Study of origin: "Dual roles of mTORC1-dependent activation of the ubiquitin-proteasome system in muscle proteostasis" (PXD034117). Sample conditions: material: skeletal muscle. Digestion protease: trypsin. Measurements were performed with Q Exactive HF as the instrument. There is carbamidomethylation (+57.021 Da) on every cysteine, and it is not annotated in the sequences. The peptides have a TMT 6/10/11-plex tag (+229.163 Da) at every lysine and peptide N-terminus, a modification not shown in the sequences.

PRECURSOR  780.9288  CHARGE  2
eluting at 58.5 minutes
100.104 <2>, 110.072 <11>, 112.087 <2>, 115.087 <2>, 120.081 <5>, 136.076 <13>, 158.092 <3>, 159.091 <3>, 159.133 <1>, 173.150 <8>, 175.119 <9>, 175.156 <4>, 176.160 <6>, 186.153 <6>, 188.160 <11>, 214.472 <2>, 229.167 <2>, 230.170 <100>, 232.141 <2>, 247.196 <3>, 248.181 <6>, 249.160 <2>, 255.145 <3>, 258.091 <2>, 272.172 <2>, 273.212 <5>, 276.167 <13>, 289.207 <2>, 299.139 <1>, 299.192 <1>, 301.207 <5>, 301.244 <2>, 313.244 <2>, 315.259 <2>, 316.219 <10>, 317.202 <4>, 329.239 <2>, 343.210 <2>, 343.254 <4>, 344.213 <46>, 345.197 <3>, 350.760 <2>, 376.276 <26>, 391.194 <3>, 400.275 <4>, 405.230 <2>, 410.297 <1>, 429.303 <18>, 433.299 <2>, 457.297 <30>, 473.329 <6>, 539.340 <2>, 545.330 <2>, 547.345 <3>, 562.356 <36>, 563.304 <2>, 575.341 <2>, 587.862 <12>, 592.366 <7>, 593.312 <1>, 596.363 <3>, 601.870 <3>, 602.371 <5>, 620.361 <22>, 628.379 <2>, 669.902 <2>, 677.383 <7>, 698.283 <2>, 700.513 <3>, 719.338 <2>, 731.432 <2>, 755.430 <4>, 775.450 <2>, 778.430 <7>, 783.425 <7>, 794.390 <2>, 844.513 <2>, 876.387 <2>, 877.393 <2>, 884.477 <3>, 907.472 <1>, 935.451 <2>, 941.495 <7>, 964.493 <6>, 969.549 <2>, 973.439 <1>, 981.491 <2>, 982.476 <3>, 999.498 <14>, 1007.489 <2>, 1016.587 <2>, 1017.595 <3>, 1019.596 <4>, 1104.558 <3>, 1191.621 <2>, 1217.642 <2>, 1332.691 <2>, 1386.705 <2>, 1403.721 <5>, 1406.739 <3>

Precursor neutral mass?
The calculation (m/z − 1.00728) × 2 returns 1559.843 Da.

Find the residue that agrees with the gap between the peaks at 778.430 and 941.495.
Gap: 163.065 | Match: tyrosine (Y) | Residue mass: 163.063

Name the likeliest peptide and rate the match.
NLYYTDWK, high

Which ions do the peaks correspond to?
230.170,intact tag
344.213,b1
562.356,y2
457.297,b2
376.276,y1
620.361,b3
429.303,a2
999.498,b6
136.076,imm Y
316.219,a1
592.366,a3
778.430,y4
941.495,y5
783.425,b4
677.383,y3
755.430,a4
159.091,imm W
1104.558,y6
884.477,b5
982.476,b6-NH3
1217.642,y7
545.330,y2-NH3
981.491,b6-H2O
Likely also present: SFENSLGINVPR (2+), giving y1 175.119, y2 272.172, b3 593.312, b5 794.390, b6 907.472, b7 964.493, y9 969.549, b9 1191.621